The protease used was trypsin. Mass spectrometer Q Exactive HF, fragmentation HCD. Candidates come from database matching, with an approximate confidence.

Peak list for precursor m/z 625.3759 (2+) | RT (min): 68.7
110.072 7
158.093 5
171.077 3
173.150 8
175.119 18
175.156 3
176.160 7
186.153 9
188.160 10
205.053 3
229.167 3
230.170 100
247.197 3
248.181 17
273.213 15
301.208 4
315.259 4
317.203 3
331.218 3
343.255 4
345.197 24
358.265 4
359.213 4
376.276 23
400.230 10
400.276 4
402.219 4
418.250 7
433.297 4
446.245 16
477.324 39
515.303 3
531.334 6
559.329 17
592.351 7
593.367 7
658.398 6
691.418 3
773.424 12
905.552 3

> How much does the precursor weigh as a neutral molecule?
Using (m/z − 1.00728) × 2, the mass is 1248.737 Da.

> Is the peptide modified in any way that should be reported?
Yes, it has a TMT 6/10/11-plex tag on the N-terminus and a TMT 6/10/11-plex tag on K7.

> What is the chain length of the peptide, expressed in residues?
It contains 7 residues.

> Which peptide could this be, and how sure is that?
(tmt)-DTLVDTK(tmt) (confidence 99%)

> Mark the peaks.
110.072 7 unknown
158.093 5 unknown
171.077 3 unknown
173.150 8 unknown
175.119 18 unknown
175.156 3 unknown
176.160 7 unknown
186.153 9 unknown
188.160 10 unknown
205.053 3 unknown
229.167 3 unknown
230.170 100 tag ion
247.197 3 unknown
248.181 17 unknown
273.213 15 unknown
301.208 4 unknown
315.259 4 unknown
317.203 3 a1
331.218 3 unknown
343.255 4 unknown
345.197 24 b1
358.265 4 y1-H2O
359.213 4 unknown
376.276 23 y1
400.230 10 unknown
400.276 4 unknown
402.219 4 unknown
418.250 7 a2
433.297 4 unknown
446.245 16 b2
477.324 39 y2
515.303 3 unknown
531.334 6 a3
559.329 17 b3
592.351 7 y3
593.367 7 unknown
658.398 6 b4
691.418 3 y4
773.424 12 b5
905.552 3 y6

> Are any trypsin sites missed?
Missed cleavages: none.